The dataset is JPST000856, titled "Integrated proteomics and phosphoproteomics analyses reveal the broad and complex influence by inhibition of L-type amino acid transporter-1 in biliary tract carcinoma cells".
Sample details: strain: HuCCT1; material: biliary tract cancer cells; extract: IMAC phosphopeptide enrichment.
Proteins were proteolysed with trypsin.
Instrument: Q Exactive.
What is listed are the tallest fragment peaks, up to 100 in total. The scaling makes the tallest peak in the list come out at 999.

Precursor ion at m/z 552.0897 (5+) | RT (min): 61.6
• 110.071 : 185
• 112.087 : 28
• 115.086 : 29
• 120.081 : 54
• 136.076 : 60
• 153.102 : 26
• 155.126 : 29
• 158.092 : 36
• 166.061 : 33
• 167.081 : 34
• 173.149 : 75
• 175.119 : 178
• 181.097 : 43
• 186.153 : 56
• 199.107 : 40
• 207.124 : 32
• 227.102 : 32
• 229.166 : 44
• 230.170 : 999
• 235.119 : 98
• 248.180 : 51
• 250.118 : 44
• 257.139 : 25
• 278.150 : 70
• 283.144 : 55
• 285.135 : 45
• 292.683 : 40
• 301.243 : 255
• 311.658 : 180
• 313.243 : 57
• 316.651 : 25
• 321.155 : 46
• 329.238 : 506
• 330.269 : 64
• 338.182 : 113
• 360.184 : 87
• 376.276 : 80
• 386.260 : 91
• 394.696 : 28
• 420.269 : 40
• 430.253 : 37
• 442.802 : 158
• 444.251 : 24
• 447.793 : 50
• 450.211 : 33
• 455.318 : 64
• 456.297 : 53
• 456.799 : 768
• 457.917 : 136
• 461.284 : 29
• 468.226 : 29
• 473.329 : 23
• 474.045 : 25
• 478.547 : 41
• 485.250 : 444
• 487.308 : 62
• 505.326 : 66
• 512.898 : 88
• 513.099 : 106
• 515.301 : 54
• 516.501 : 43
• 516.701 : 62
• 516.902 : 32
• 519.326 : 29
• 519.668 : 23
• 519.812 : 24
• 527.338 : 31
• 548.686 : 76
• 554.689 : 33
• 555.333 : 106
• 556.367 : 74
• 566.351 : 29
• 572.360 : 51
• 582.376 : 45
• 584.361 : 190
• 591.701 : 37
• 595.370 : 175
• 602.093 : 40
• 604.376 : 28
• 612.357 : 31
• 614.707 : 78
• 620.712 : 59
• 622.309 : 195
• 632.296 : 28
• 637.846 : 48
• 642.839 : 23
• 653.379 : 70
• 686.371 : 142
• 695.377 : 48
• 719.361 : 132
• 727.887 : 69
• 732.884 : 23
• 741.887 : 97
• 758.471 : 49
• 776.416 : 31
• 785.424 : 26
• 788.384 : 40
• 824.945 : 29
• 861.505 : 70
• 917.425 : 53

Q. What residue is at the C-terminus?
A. R, that is, arginine.

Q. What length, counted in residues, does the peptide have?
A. It has 16 residues.

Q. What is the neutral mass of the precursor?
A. 2755.412 Da; that is (m/z − 1.00728) times 5.

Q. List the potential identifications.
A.
* (+229.16)-VPEK(+229.16)PPT(+79.97)PK(+229.16)ES(+79.97)PHFYR [99%]

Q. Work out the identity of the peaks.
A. 110.07: imm. H | 112.09: imm. R-NH3 | 120.08: imm. F | 136.08: imm. Y | 158.09: y1-NH3 | 175.12: y1 | 199.11: internal PE-CO | 207.12: internal PH-CO | 227.10: internal PE | 230.17: cleaved tag | 235.12: internal PH | 257.14: internal HF-CO | 285.14: internal HF | 301.24: a1 | 311.66: y4²⁺ | 321.16: y2-NH3 | 329.24: b1 | 338.18: y2 | 360.18: y5²⁺ | 394.70: y6-H3PO4²⁺ | 447.79: b4-H2O²⁺ | 455.32: internal K(+229.16)P | 456.80: b4²⁺ | 468.23: y3-NH3 | 485.25: y3 | 487.31: internal EK(+229.16) | 505.33: b5²⁺ | 527.34: a3 | 548.69: parent-NH3⁵⁺ | 555.33: b3 | 566.35: internal PEK(+229.16)-H2O | 584.36: internal PEK(+229.16) | 595.37: b7-H3PO4²⁺ | 622.31: y4 | 637.85: y8-H3PO4²⁺ | 686.37: y9-H3PO4²⁺ | 719.36: y5 | 788.38: y6-H3PO4 | 917.43: y7-H3PO4

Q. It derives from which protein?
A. Junctophilin-1 (JPH1, Q9HDC5), residues 442 to 457.

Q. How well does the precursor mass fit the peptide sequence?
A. From the calculated m/z, 552.0894, an error of +0.5 ppm follows.

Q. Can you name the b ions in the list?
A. b1, b3, b4 and b5.